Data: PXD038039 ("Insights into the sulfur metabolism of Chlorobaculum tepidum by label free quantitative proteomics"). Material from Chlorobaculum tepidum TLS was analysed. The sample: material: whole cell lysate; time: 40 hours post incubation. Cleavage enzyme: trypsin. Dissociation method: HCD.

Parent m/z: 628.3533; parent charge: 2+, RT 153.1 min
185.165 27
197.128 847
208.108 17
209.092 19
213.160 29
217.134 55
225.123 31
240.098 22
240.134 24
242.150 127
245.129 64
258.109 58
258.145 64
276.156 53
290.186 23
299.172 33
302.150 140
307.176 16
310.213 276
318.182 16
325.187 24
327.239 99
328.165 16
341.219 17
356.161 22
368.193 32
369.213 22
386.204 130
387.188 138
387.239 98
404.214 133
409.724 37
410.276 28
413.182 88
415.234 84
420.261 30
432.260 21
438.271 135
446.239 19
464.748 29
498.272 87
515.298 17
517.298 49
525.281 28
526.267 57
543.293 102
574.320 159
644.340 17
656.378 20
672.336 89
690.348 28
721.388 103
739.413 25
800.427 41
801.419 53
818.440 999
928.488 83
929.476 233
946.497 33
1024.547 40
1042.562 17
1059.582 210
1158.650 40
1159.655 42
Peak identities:
y2 +EK 276.156
y3 +Q 404.214
y4 +I 517.298
y5 +G 574.320
y6 +F 721.388
y7 +P 818.440
y7^2 409.724
y8 +Q 946.497
y9 +L 1059.582
y10 +V 1158.650
b2 +PV 197.128
b3 +L 310.213
b4 +Q 438.271
b7 +PFG 739.413
y2-H2O 258.145
y3-H2O 386.204
y3-NH3 387.188
y7-H2O 800.427
y7-NH3 801.419
y8-H2O 928.488
y8-NH3 929.476
y8-H2O^2 464.748
y9-NH3 1042.562
b4-H2O 420.261
a4 410.276
internal-VL-CO 185.165
internal-VL 213.160
internal-PF-CO 217.134
internal-QE-H2O 240.098
internal-LQ 242.150
internal-PF 245.129
internal-QE 258.109
internal-GIQ 299.172
internal-PFG 302.150
internal-FGI 318.182
internal-VLQ 341.219
internal-PFGI 415.234
internal-FGIQ 446.239
internal-PFGIQ 543.293
internal-PFGIQE 672.336
y10 isotope 1159.655
Top candidate: PVLQPFGIQEK (confidence 99%)
PTMs: none
Monoisotopic mass: 1254.6972 Da
Bond coverage: 9 of 10
From protein: Ferrous iron transport protein B (feoB-1, Q8KBP3)
Position in protein: 578-588
Measured neutral mass: 1254.692 Da
Specificity: one end was not made by the enzyme
Order taken from the database: E10-K11